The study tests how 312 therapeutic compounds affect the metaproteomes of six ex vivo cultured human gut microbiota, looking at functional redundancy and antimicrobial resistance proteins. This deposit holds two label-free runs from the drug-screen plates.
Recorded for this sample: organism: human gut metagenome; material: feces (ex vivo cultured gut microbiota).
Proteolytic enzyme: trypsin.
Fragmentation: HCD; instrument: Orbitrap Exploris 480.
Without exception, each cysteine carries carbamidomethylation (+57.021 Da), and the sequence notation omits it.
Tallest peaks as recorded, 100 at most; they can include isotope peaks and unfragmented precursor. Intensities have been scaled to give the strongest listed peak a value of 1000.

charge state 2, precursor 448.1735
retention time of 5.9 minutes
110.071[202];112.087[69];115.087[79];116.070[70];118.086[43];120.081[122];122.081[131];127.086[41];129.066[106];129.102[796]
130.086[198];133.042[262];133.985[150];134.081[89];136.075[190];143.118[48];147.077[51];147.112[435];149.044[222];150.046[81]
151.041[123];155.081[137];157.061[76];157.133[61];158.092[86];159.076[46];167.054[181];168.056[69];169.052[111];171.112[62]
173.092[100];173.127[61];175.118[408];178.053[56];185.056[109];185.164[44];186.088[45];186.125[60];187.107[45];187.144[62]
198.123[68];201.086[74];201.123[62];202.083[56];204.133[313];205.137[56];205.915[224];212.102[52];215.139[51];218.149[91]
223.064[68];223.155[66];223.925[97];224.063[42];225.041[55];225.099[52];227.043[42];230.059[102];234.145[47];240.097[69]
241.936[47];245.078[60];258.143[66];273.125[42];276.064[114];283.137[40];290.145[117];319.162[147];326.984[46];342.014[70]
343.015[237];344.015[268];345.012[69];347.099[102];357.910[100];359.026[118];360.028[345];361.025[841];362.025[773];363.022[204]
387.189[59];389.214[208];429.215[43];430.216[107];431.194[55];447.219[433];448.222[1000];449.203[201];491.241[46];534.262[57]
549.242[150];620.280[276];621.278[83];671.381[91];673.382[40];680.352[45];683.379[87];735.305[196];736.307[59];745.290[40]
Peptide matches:
- CDACVDR | very strong
Modifications: only the fixed ones
Theoretical neutral mass: 894.3324 Da
Precursor mass error: +0.1 ppm
Share of listed intensity explained: 15%
Bond coverage: 6 of 6
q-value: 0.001
Precursor neutral mass: 894.332 Da
Interpreted peaks: 112.087 immonium R-NH3, 133.042 a1, 158.092 y1-NH3, 175.118 y1, 276.064 b2, 290.145 y2, 347.099 b3, 389.214 y3, 549.242 y4, 620.280 y5, 621.278 y5 isotope, 735.305 y6, 736.307 y6 isotope